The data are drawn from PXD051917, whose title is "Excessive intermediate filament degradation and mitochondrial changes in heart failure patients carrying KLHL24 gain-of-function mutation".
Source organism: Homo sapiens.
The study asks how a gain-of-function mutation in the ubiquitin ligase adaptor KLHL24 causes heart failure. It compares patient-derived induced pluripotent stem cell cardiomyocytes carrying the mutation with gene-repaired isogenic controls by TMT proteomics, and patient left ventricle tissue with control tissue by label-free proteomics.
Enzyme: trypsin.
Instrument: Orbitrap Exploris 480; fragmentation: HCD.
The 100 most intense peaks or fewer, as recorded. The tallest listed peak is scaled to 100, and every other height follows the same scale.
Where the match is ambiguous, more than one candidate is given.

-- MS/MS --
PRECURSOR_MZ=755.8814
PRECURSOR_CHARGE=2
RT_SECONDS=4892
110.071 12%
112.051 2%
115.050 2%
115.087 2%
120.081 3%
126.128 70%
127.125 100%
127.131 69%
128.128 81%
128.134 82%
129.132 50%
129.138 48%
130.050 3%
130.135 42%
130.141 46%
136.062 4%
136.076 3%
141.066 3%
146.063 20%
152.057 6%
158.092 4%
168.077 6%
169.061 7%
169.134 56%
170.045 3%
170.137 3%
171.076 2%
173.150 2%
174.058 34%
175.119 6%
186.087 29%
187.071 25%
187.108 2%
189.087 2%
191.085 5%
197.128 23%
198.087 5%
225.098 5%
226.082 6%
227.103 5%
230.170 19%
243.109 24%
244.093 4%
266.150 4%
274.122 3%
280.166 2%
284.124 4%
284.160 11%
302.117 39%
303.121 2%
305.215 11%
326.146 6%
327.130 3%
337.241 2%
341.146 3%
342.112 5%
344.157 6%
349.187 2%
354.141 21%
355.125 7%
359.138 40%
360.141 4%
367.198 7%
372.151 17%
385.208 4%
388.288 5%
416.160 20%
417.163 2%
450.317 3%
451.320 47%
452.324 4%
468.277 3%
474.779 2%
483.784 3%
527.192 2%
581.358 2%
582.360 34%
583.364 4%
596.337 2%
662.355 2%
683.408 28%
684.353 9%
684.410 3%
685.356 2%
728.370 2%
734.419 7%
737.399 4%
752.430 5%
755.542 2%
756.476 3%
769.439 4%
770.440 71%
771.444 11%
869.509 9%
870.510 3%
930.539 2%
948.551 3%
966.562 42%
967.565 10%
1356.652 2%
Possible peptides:
  [+42.0106]-MQGGEPVSTMK[+304.2071] (99%)
Modifications: acetylation on the N-terminus and a TMTpro tag on K11
Elemental formula: C57[13C]7H108N14[15N]2O21S2
Monoisotopic mass: 1509.7492 Da
Precursor mass error: -0.6 ppm
Matched intensity: 87%
Bond coverage: 10 of 10
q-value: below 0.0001
Organism: Homo sapiens
Measured neutral mass: 1509.748 Da
Order taken from the database: none
Assigned peaks:
int(GG)	115.050
tag reporter	126.128
tag reporter	127.125
tag reporter	127.131
tag reporter	128.128
tag reporter	128.134
tag reporter	129.132
tag reporter	129.138
tag reporter	130.135
tag reporter	130.141
a1+	146.063
int(QG-CO)	158.092
int(GE-H2O)	169.061
int(PV-CO)	169.134
int(PV-CO) M+1	170.137
int(ST-H2O)	171.076
b1+	174.058
int(QG)	186.087
int(GE)	187.071
int(VS)	187.108
int(ST)	189.087
int(PV)	197.128
int(GGE-H2O)	226.082
int(EP)	227.103
int(QGG)	243.109
int(GGE)	244.093
int(PVS-H2O)	266.150
a2+	274.122
int(GEP)	284.124
int(PVS)	284.160
b2+	302.117
b2+ M+1	303.121
tag ion	305.215
int(GGEP)	341.146
b3-NH3+	342.112
b3+	359.138
b3+ M+1	360.141
int(QGGE)	372.151
int(PVST)	385.208
b4+	416.160
b4+ M+1	417.163
y1+	451.320
y1+ M+1	452.324
y6-H2O++	474.779
y6++	483.784
b5-H2O+	527.192
y2+	582.360
y2+ M+1	583.364
y3+	683.408
y3+ M+1	684.410
y4-H2O+	752.430
y4+	770.440
y4+ M+1	771.444
y5+	869.509
y5+ M+1	870.510
y6-H2O+	948.551
y6+	966.562
y6+ M+1	967.565